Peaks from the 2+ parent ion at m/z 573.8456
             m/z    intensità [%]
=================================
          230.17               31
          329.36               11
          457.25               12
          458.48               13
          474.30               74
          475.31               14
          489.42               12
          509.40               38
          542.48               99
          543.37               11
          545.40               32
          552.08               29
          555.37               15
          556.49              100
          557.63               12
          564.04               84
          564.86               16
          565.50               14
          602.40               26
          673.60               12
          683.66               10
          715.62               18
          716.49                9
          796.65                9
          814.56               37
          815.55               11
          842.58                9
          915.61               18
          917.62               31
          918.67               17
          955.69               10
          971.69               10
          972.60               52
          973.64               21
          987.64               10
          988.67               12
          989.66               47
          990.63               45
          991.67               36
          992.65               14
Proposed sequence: [+229.1629]-PFQLVTGR (confident, 99%)
Modified residues: a TMT 6/10/11-plex tag on the N-terminus | Calculated monoisotopic mass: 1145.6760 Da | Precursor error: +0.6 ppm | Intensity explained: 30% | Cleavages seen: 6 of 7 | Precursor neutral mass: 1145.677 Da
Fragment annotation: [(474.30, "b(2)"), (972.60, "b(7)"), (814.56, "b(5)"), (545.40, "y(5)"), (602.40, "b(3)"), (973.64, "b(7) M+1"), (915.61, "b(6)"), (715.62, "b(4)"), (475.31, "b(2) M+1"), (815.55, "b(5) M+1"), (955.69, "b(7)-17"), (716.49, "b(4) M+1")]

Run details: The biological source of the sample is Synechococcus elongatus PCC 7942 = FACHB-805. Experimental condition: strain: PCC 7942; time: dusk; extract: insoluble pellet fraction. The enzyme used for digestion was trypsin. The peptide ions were fragmented by CID; the mass spectrometer was Orbitrap Fusion Lumos. Expect fragment mass errors of up to 0.5 m/z.